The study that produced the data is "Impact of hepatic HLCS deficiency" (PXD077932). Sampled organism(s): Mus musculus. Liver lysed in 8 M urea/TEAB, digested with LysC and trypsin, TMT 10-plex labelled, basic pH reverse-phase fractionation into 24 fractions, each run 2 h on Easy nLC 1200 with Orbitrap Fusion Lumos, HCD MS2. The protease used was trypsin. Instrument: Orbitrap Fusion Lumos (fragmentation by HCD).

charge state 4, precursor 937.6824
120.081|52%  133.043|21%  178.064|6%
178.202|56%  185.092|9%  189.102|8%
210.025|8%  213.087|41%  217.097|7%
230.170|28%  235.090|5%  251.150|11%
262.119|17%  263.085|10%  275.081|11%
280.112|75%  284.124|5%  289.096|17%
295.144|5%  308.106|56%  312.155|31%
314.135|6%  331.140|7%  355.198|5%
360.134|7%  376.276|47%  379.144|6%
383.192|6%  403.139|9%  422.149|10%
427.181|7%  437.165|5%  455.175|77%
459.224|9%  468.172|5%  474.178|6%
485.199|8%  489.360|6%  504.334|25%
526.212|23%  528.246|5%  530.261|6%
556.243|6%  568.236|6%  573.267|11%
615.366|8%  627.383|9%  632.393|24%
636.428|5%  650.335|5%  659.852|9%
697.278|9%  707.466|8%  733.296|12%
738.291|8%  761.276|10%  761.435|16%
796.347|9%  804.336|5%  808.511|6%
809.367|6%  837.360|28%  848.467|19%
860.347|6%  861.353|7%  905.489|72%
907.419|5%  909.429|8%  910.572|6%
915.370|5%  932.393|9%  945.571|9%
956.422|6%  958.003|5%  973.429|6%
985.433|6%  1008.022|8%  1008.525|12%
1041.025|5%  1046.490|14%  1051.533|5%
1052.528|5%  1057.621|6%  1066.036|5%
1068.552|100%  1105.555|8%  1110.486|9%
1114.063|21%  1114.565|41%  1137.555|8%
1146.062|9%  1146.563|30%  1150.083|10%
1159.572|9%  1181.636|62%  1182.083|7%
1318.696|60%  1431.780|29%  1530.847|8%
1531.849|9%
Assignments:
* 120.081 = F immonium
* 133.043 = a1
* 185.092 = int(PD-CO)
* 213.087 = int(PD)
* 230.170 = whole tag
* 251.150 = int(LH)
* 262.119 = int(FN)
* 275.081 = int(NC[Carbamidomethyl])
* 280.112 = a2
* 284.124 = int(APD)
* 289.096 = int(C[Carbamidomethyl]Q)
* 295.144 = int(FF)
* 308.106 = b2
* 312.155 = int(PDV)
* 314.135 = int(PDT)
* 360.134 = int(C[Carbamidomethyl]QA)
* 376.276 = y1
* 383.192 = int(APDV)
* 403.139 = int(NC[Carbamidomethyl]Q)
* 422.149 = int(FNC[Carbamidomethyl])
* 427.181 = a3
* 437.165 = b3-H2O
* 455.175 = b3
* 459.224 = int(PDVF)
* 474.178 = int(NC[Carbamidomethyl]QA)
* 485.199 = int(PDTGN)
* 504.334 = y2
* 526.212 = b4
* 573.267 = int(PDVFN)
* 615.366 = y3-NH3
* 632.393 = y3
* 659.852 = y9^2
* 733.296 = int(PDVFNC[Carbamidomethyl])
* 738.291 = b6
* 761.435 = y4
* 809.367 = a7
* 837.360 = b7
* 848.467 = y5
* 905.489 = y6
* 1051.533 = y7-NH3
* 1052.528 = y7-NH3+i
* 1068.552 = y7
* 1114.063 = y18-CH4SO^2
* 1114.565 = y18-CH4SO^2+i
* 1137.555 = y18-NH3^2
* 1146.062 = y18^2
* 1181.636 = y8
* 1318.696 = y9
* 1431.780 = y10
* 1530.847 = y11
* 1531.849 = y11+i
Candidate peptides:
  C[Carbamidomethyl]FFAPDVFNC[Carbamidomethyl]QAPDTGNM[Oxidation]EVLHLYGSEQQK[TMT6plex]: 0.95
Mods: carbamidomethylation on C1, carbamidomethylation on C10, oxidation on M18 and a TMT 6/10/11-plex tag on K30; Chemical formula: C161[13C]4H244N41[15N]O52S3; Theoretical neutral mass: 3746.7006 Da; Source protein: Acyl-CoA dehydrogenase family member 11 (Acad11, Q80XL6); Taxon: Mus musculus; Measured neutral mass: 3746.700 Da; Residues whose order the peaks leave open: C1-F2, P5-D6, F8-A12, P13-E19